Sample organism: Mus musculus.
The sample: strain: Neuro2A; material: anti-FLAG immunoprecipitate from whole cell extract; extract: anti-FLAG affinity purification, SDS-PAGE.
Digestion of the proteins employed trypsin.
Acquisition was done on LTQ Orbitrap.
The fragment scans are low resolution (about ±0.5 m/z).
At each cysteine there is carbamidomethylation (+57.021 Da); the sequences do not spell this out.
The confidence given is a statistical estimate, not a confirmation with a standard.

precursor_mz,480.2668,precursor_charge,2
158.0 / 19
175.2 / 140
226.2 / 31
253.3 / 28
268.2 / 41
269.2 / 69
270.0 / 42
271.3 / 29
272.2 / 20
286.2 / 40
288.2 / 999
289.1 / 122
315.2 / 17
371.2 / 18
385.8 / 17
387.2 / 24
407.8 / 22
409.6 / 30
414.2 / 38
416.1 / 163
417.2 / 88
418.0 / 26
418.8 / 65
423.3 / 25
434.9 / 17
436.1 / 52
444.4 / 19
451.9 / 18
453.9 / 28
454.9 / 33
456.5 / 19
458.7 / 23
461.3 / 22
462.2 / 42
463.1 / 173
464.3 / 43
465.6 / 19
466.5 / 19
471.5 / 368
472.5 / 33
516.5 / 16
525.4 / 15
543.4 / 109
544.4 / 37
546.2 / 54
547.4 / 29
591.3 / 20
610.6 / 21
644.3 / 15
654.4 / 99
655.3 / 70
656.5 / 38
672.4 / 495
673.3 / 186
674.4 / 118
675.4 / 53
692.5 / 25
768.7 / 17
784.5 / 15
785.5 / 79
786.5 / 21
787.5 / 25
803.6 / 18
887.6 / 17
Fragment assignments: y1 (175.2), y2 (288.2), y5 (674.4), y6++ (416.1), b2 (286.2), b3 (414.2), b4 (543.4), b5 (672.4), b6 (785.5), b2-H2O (268.2), b2-NH3 (269.2), b5-H2O (654.4), p-H2O++ (471.5), b4 M+1 (544.4), b5 M+1 (673.3), y5 M+1 (675.4), b6 M+1 (786.5)
Putative peptide: ERKEELR [0.90]
Modified residues: none; Monoisotopic mass: 958.5196 Da; Share of listed intensity explained: 66%; Bonds covered: 6 of 6